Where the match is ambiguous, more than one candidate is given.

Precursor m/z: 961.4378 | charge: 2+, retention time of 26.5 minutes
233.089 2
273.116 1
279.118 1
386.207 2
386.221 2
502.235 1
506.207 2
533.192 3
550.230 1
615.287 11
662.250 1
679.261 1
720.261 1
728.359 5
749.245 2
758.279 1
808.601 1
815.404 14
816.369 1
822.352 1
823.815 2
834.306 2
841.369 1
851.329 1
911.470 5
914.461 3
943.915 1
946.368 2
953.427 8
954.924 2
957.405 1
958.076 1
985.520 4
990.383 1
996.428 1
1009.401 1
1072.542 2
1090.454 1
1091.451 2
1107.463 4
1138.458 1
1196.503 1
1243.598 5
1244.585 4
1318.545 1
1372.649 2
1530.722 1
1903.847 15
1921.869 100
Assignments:
386.221	y3
533.192	b5-NH3
550.230	b5
615.287	y5
662.250	b6-NH3
679.261	b6
728.359	y6
815.404	y7
914.461	y8
985.520	y9
990.383	b10-H2O
1072.542	y10
1090.454	b11-NH3
1107.463	b11
1243.598	y12
1372.649	y13
1530.722	y15
1921.869	precursor
Candidates:
1. NYNGTEGNSAVSINDPNR (confidence 0.99)
Modifications: none; Elemental formula: C77H120N26O32; Monoisotopic mass: 1920.8562 Da; Mass error: +2.5 ppm; Share of listed intensity explained: 70%; Cleavages seen: 10 of 17; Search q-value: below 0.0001; Precursor neutral mass: 1920.861 Da; Order not shown by the fragments: N1-N3, G4-T5, G7-N8, N14-D15, P16-R18

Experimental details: Derived from Flavobacterium johnsoniae. Recorded for this sample: medium: CYE medium. The peptides come from proteins digested with trypsin. The mass spectrometer was timsTOF Pro.